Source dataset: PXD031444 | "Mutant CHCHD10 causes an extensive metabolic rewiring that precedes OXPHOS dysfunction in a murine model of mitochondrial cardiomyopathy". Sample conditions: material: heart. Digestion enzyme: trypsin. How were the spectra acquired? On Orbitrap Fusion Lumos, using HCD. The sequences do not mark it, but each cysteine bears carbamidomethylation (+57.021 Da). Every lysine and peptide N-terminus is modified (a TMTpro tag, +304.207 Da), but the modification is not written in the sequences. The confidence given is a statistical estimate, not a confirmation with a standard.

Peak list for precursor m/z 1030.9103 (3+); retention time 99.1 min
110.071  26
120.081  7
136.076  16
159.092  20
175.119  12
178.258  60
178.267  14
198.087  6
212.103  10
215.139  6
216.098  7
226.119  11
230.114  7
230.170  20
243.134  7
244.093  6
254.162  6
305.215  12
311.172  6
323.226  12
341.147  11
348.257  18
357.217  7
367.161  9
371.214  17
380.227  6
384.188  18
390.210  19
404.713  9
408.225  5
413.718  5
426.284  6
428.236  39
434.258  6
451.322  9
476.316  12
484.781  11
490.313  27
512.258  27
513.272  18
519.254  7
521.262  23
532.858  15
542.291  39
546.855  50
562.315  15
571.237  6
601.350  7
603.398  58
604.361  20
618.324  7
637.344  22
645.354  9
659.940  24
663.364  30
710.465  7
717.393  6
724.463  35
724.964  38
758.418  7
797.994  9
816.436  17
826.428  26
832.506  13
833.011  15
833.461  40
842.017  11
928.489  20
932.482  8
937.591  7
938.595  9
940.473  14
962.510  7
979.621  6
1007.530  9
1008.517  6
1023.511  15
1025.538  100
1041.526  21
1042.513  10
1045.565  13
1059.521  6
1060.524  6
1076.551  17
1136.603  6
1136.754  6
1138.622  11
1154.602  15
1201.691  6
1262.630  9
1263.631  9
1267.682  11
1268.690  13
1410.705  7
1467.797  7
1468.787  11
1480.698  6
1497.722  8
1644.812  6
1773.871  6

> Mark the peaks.
* 603.398 = b5²⁺
* 546.855 = b4²⁺
* 833.461 = y8
* 724.964 = b7²⁺ iso1
* 724.463 = b7²⁺
* 490.313 = b3²⁺
* 659.940 = b6²⁺
* 637.344 = y6
* 159.092 = imm W
* 604.361 = int(PVPRPG)
* 384.188 = y4
* 816.436 = y8-NH3
* 1076.551 = y10
* 833.011 = b9-H2O²⁺ iso1
* 832.506 = b9-H2O²⁺
* 305.215 = tag ion
* 341.147 = int(NEP)
* 212.103 = y2-H2O
* 1263.631 = y11 iso1
* 1262.630 = y11
* 797.994 = b8²⁺
* 367.161 = y4-NH3
* 120.081 = imm F
* 962.510 = y9
* 230.114 = y2
* 1060.524 = y10-NH3 iso1
* 426.284 = b2²⁺
* 979.621 = b3
* 1059.521 = y10-NH3

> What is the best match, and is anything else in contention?
KNQLLLEFSFWNEPVPRPGPN, high

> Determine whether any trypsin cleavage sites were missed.
Missed cleavages: 1; C-terminal to K1.